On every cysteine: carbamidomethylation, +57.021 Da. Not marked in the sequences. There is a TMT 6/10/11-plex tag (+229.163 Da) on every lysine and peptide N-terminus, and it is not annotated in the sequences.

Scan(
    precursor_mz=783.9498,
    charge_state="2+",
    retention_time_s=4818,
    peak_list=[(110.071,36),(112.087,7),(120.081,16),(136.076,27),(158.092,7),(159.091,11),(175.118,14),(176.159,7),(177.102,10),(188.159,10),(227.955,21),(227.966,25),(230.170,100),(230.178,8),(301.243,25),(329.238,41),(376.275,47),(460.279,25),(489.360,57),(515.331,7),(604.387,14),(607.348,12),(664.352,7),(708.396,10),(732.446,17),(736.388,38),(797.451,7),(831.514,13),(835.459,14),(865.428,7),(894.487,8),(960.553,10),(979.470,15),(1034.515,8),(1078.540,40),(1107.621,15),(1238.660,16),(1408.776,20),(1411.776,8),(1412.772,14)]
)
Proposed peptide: VMFEVQDLK
Assignment confidence: 99%
PTMs: only the fixed ones
Mass error: -2.7 ppm
Intensity explained: 64%
Cleavages seen: 8 of 8
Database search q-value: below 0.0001
Protein match: Dynein heavy chain, cytoplasmic (Dhc64C, P37276)
Observed mass: 1565.885 Da
Peak labels:
y1 +K: 376.275
y2 +L: 489.360
y3 +D: 604.387
y4 +Q: 732.446
y5 +V: 831.514
y6 +E: 960.553
y7 +F: 1107.621
y8 +M: 1238.660
b1 +V: 329.238
b2 +M: 460.279
b3 +F: 607.348
b4 +E: 736.388
b5 +V: 835.459
b7 +QD: 1078.540
a1: 301.243
a4: 708.396
immonium F: 120.081
intact tag: 230.170

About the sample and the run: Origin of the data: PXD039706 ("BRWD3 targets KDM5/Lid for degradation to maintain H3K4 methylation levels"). This sample is of Drosophila melanogaster origin. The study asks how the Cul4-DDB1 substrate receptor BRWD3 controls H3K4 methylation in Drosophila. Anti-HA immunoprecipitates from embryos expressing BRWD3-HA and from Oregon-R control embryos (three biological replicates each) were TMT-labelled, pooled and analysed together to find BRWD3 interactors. Recorded for this sample: material: embryos; time: 18-24 h after egg laying; extract: anti-HA immunoprecipitation; mixed conditions: BRWD3-HA IP and Oregon-R control IP, 3 replicates each. Proteolysis: trypsin. Data were collected with HCD fragmentation on Orbitrap Fusion.